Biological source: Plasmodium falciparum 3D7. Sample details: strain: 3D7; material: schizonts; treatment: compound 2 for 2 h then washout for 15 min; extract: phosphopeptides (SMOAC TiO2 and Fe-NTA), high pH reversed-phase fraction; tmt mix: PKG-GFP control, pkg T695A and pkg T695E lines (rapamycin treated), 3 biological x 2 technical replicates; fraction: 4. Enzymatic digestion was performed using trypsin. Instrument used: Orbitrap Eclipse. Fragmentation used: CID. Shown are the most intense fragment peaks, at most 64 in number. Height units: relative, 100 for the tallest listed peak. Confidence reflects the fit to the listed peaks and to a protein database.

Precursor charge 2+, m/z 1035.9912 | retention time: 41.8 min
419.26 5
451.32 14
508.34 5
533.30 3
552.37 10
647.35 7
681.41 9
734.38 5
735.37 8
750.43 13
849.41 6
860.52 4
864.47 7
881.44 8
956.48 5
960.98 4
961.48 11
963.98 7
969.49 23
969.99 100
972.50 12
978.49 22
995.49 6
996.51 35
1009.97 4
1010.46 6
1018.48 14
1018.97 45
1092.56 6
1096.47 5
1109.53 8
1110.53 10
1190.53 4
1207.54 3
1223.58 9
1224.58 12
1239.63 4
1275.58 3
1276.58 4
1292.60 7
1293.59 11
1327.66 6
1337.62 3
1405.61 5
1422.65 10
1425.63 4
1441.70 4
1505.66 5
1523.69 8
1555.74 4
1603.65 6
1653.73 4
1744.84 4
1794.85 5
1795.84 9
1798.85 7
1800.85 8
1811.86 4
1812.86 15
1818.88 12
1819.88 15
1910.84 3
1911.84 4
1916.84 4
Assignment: [TMTpro]-NNNSFNNNS[Phospho]ETK[TMTpro], 99%
Chemical formula: C70[13C]14H134N21[15N]4O33P
Monoisotopic mass: 2069.9665 Da
Bonds covered: 11 of 11
From protein: RING-type E3 ubiquitin transferase (PF3D7_1233600, Q8I586)
Protein positions: 3559-3570
Protein's organism: Plasmodium falciparum
Order not fixed by the main ion series: none
Annotated peaks: y1 = 451.32, y2 = 552.37, y3 = 681.41, y7 = 1190.53, y8 = 1337.62, b1 = 419.26, b2 = 533.30, b3 = 647.35, b4 = 734.38, b5 = 881.44, b6 = 995.49, b7 = 1109.53, b8 = 1223.58, y4-H3PO4 = 750.43, y5-H3PO4 = 864.47, y7-H3PO4 = 1092.56, y8-H3PO4 = 1239.63, b9-H3PO4 = 1292.60, b11-NH3 = 1603.65, b7 isotope = 1110.53, b8 isotope = 1224.58